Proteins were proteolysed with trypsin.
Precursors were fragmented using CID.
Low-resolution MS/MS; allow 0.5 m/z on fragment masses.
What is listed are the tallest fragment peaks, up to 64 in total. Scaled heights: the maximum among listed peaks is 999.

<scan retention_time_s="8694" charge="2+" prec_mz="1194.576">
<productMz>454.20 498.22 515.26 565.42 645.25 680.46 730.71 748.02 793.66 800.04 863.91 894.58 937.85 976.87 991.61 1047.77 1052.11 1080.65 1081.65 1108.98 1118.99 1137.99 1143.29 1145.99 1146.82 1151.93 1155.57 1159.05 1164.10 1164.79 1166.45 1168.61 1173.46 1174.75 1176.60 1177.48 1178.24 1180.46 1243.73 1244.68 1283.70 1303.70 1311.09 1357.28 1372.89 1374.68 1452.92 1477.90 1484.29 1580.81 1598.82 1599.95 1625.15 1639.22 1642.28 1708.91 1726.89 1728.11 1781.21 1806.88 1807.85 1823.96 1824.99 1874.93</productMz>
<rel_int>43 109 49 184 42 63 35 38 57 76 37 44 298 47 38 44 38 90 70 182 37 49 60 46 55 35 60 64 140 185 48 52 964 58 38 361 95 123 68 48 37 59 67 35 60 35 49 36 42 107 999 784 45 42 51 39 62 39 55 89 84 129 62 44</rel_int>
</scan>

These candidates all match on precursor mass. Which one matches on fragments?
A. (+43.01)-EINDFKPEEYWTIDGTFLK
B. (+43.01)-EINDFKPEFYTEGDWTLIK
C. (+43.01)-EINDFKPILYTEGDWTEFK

A, namely (+43.01)-EINDFKPEEYWTIDGTFLK. Per candidate, the matched b and y ions number 20 for A, 9 for B and 9 for C.

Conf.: probable
Peaks accounted for: 565.42 y5, 680.46 y6, 793.66 y7, 894.58 y8, 1080.65 y9, 1243.73 y10, 1372.89 y11, 1598.82 y13, 800.04 y13^2+, 1726.89 y14, 937.85 y15^2+, 1052.11 y17^2+, 1108.98 y18^2+, 515.26 b4, 1823.96 b14, 1580.81 y13-H2O, 498.22 b4-NH3, 645.25 b5-NH3, 1806.88 b14-NH3, 1081.65 y9 M+1, 1244.68 y10 M+1, 1599.95 y13 M+1, 1807.85 b14-NH3 M+1, 1824.99 b14 M+1